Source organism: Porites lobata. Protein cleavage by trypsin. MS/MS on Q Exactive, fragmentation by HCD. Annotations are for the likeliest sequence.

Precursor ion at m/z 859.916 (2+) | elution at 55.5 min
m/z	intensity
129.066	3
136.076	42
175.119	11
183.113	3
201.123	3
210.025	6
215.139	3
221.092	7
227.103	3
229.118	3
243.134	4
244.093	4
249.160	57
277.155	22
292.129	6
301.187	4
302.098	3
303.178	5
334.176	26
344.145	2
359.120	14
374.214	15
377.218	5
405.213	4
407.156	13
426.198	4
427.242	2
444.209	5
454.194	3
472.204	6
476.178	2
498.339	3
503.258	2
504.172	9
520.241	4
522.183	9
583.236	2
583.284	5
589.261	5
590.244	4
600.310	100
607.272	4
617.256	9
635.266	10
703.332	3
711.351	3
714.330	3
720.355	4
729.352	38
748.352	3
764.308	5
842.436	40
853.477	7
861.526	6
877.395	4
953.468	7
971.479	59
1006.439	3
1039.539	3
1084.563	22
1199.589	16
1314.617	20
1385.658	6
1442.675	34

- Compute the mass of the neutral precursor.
  (m/z − 1.00728) × 2 = 1717.817 Da.

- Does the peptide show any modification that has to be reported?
  Yes. To report: deamidation on Q10.

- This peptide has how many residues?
  Its length is 15 residues.

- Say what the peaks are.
  175.119: y1; 303.178: y2; 374.214: y3; 503.258: y4; 600.310: y5; 729.352: y6; 842.436: y7; 971.479: y8; 1084.563: y9; 1199.589: y10; 1314.617: y11; 1385.658: y12; 1442.675: y13; 277.155: b2; 334.176: b3; 405.213: b4; 520.241: b5; 635.266: b6; 748.352: b7; 877.395: b8; 583.284: y5-NH3; 953.468: y8-H2O; 617.256: b6-H2O; 249.160: a2; 377.218: a4; 607.272: a6; 720.355: a7; 129.066: int GA; 201.123: int DI-CO; 215.139: int IE-CO; 221.092: int YG; 227.103: int Q(+0.98)P; 229.118: int DI; 243.134: int IE; 244.093: int GAD; 292.129: int YGA; 302.098: int ADD; 344.145: int DDI; 359.120: int GADD; 407.156: int YGAD; 426.198: int PEAQ; 136.076: Y immonium

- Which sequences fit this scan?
  #1 IYGADDIELQ(+0.98)PEAQR, probability 99%

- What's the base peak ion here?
  The identity of the m/z 600.310 peak is y5: the last 5 residues (PEAQR), charge 1+.

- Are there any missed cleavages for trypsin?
  Zero.

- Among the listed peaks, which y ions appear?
  y1, y2, y3, y4, y5, y6, y7, y8, y9, y10, y11, y12 and y13.